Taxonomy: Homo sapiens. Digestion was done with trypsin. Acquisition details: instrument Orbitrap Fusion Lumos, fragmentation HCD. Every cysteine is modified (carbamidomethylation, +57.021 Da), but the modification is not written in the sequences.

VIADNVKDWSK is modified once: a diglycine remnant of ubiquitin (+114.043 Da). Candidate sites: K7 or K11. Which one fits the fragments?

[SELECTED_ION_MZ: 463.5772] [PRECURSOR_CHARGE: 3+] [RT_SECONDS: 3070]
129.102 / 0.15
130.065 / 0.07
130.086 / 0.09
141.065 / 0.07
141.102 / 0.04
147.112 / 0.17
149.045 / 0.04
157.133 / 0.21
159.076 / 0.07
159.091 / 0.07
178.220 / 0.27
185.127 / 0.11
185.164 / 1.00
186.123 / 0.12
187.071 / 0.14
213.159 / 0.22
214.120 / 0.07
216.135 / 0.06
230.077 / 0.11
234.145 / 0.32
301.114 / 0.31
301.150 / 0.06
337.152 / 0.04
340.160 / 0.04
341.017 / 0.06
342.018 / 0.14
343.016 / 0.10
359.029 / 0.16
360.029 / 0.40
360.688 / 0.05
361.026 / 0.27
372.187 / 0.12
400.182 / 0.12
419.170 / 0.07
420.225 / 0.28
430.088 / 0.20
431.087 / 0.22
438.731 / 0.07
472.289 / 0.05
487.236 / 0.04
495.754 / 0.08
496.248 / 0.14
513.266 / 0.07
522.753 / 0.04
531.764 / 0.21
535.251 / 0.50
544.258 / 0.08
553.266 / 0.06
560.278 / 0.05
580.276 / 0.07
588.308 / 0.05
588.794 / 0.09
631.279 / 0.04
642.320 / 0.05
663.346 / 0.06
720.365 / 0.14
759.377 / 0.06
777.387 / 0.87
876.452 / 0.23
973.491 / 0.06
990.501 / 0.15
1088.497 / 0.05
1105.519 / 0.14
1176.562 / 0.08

Ion(s) y2 at 234.145, y3 at 420.225 and y4 at 535.251: match for K7, no match for K11. site: K7 | peptide: VIADNVK(gg)DWSK.

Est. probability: 99%
What each peak is:
m/z 147.112: y1
m/z 234.145: y2
m/z 420.225: y3
m/z 535.251: y4
m/z 777.387: y5
m/z 876.452: y6
m/z 438.731: y6^2+
m/z 990.501: y7
m/z 495.754: y7^2+
m/z 1105.519: y8
m/z 553.266: y8^2+
m/z 1176.562: y9
m/z 213.159: b2
m/z 513.266: b5
m/z 129.102: y1-18
m/z 130.086: y1-17
m/z 216.135: y2-18
m/z 759.377: y5-18
m/z 487.236: y7-17^2+
m/z 1088.497: y8-17
m/z 544.258: y8-18^2+
m/z 580.276: y9-17^2+
m/z 185.164: a2
m/z 157.133: int. IA-28
m/z 159.076: int. AD-28
m/z 185.127: int. IA
m/z 186.123: int. NV-28
m/z 187.071: int. AD
m/z 214.120: int. NV
m/z 230.077: int. DN
m/z 301.114: int. ADN
m/z 400.182: int. ADNV
m/z 631.279: int. K(gg)DWS
m/z 159.091: imm. W